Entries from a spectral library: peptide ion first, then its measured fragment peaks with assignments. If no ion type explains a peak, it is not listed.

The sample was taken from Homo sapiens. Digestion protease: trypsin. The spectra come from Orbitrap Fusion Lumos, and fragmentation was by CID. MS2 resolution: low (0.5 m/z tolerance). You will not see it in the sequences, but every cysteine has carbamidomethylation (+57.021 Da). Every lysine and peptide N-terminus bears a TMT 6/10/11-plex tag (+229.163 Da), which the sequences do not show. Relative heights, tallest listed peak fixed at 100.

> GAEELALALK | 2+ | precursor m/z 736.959
287.1;7 b1
330.2;8 a2
358.2;13 b2
376.3;81 y1
377.3;5 y1 iso1
459.3;9 a3
471.3;24 y2-18
487.3;36 b3
489.4;88 y2
490.4;8 y2 iso1
560.4;80 y3
588.3;11 a4
616.3;82 b4
673.5;62 y4
674.3;9 y4 iso1
728.0;58 precursor-18^2
729.4;39 b5
744.5;44 y5
772.5;9 a6
800.5;100 b6
857.6;48 y6
885.5;7 a7
913.5;80 b7
914.3;8 b7 iso1
984.5;93 b8
985.5;7 b8 iso1
986.6;43 y7
1097.6;62 b9
1115.6;29 y8
1186.7;11 y9
Conf.: 0.99

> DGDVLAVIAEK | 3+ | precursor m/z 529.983
376.3;29 y1
377.3;2 y1 iso1
394.8;2 y5^2
400.9;3 b6^2
450.3;51 b7^2
505.4;49 y2
506.8;100 b8^2
542.4;45 b9^2
558.3;5 y3-18
576.4;45 y3
577.4;4 y3 iso1
606.9;29 b10^2
689.4;6 y4
800.4;11 b6
801.4;1 b6 iso1
899.4;26 b7
900.4;4 b7 iso1
1012.6;3 b8
Conf.: 0.99

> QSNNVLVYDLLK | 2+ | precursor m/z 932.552
330.2;6 a1
358.2;11 b1
376.2;34 y1
445.2;7 b2
489.3;16 y2
559.3;7 b3
602.4;86 y3
603.3;4 y3 iso1
645.4;5 a4
673.3;26 b4
717.5;28 y4
744.4;15 a5
772.4;47 b5
773.3;5 b5 iso1
867.5;8 b6-18
880.5;59 y5
881.5;6 y5 iso1
885.5;53 b6
886.4;7 b6 iso1
923.5;15 precursor-18^2
956.6;5 a7
967.5;6 b7-17
979.6;38 y6
984.6;54 b7
985.5;5 b7 iso1
1092.7;49 y7
1119.6;6 a8
1147.7;20 b8
1191.8;19 y8
1192.7;3 y8 iso1
1245.5;6 b9-17
1262.6;100 b9
1263.6;12 b9 iso1
1305.8;13 y9
1358.7;4 b10-17
1375.7;22 b10
1419.8;11 y10
1488.8;32 b11
1506.8;42 y11
1507.7;5 y11 iso1
Conf.: 0.99